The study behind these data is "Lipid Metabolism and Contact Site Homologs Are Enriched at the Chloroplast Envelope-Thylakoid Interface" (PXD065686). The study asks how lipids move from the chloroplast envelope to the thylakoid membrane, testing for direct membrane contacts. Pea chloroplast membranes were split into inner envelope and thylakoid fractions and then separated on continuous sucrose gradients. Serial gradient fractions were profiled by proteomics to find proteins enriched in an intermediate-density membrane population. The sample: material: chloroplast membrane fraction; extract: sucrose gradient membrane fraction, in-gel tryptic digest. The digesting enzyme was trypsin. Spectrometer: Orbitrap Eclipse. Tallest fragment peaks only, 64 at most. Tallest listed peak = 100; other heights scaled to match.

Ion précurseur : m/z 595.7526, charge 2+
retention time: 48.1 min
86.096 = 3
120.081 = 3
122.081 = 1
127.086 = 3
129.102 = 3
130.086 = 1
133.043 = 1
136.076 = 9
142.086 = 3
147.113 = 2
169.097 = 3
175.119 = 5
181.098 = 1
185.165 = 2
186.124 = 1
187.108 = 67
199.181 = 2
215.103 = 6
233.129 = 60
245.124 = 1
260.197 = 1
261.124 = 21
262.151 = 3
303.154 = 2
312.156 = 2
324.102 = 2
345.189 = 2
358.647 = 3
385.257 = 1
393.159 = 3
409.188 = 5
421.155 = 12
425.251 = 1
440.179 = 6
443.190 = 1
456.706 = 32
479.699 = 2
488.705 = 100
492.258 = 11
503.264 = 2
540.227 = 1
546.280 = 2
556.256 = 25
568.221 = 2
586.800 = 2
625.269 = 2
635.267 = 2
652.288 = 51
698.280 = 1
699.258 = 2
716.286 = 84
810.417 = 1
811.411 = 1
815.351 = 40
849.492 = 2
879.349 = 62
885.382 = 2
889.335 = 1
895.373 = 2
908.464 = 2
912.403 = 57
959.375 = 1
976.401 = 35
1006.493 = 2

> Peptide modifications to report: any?
The answer is yes: carbamidomethylation on C5 and oxidation on M7.

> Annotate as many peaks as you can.
120.08 → imm F
133.04 → imm C(cam)
136.08 → imm Y
175.12 → y1
187.11 → a2
215.10 → b2
233.13 → internal PY-CO
245.12 → y2-NH3
261.12 → internal PY
262.15 → y2
312.16 → b3
324.10 → internal YC(cam)
345.19 → y3-CH4SO
358.65 → y5++
409.19 → y3
421.16 → internal PYC(cam)
440.18 → y6++
456.71 → y7-CH4SO++
479.70 → y7-H2O++
488.71 → y7++
492.26 → y4-CH4SO
556.26 → y4
568.22 → internal PYC(cam)F
652.29 → y5-CH4SO
698.28 → y5-H2O
699.26 → y5-NH3
716.29 → y5
815.35 → y6-CH4SO
879.35 → y6
912.40 → y7-CH4SO
959.38 → y7-NH3
976.40 → y7

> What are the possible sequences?
1) DVPYC(cam)FM(ox)SR (confidence 99%)

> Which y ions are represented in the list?
y1, y2, y3, y4, y5, y6 and y7.

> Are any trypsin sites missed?
Count: 0.

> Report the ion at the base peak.
The ion y7++ gives the peak at m/z 488.705; it corresponds to the last 7 residues (PYCFMSR), charge 2+.